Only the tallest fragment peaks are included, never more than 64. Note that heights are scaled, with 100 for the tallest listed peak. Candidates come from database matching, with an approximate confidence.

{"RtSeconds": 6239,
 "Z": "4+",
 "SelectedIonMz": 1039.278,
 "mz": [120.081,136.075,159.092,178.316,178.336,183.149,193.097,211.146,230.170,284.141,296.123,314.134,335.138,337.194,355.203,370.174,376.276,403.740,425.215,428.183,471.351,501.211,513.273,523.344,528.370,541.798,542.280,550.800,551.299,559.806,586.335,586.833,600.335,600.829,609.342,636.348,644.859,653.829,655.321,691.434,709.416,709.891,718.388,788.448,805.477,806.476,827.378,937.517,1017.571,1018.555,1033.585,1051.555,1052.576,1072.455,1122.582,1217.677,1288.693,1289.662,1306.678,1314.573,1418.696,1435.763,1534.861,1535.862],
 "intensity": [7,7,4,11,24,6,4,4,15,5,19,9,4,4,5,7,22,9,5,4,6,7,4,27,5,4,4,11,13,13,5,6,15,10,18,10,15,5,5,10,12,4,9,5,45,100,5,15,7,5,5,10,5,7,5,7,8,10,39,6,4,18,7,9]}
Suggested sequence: K(tmt)IGYNPDTVAFVPISGWNGDNMLEPSANMPWFK(tmt), probability 95%
Mods: a TMT 6/10/11-plex tag on K1 and a TMT 6/10/11-plex tag on K33; Molecular formula: C186[13C]8H287N43[15N]2O52S2; Backbone bonds with an ion: 18 of 32; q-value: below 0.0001; Order not shown by the fragments: K1-I2, P6-D7, P13-E24, P25-S26
Ion assignments:
120.08 F immonium
136.08 Y immonium
159.09 W immonium
183.15 int(PI-28)
211.15 int(PI)
230.17 intact tag
284.14 int(PW)
296.12 int(PDT-18)
314.13 int(PDT)
370.17 int(PSAN)
376.28 y_1
403.74 y_4^2+
471.35 b_2
501.21 int(PSANM)
523.34 y_2
528.37 b_3
550.80 b_8-18^2+
551.30 b_8-17^2+
559.81 b_8^2+
600.34 b_9-18^2+
600.83 b_9-17^2+
609.34 b_9^2+
636.35 b_10-17^2+
644.86 b_10^2+
655.32 int(PISGWN)
691.43 b_4
709.42 y_3
709.89 b_11-17^2+
718.39 b_11^2+
788.45 b_5-17
805.48 b_5
806.48 y_4
937.52 y_5
1017.57 b_7
1051.56 y_6
1122.58 y_7
1217.68 b_9
1288.69 b_10
1289.66 y_9-17
1306.68 y_9
1418.70 y_10-17
1435.76 b_11
1534.86 b_12
1535.86 b_12 13C

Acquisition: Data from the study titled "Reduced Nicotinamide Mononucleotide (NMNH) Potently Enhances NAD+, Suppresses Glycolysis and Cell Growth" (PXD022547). The material is from Homo sapiens. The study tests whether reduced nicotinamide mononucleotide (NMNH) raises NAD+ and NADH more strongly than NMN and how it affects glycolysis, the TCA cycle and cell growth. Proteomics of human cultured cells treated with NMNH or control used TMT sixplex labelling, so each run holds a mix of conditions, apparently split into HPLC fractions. Conditions of this sample: material: cultured cells. The proteins underwent trypsin digestion. Note that the data were acquired on Orbitrap Fusion Lumos with HCD fragmentation.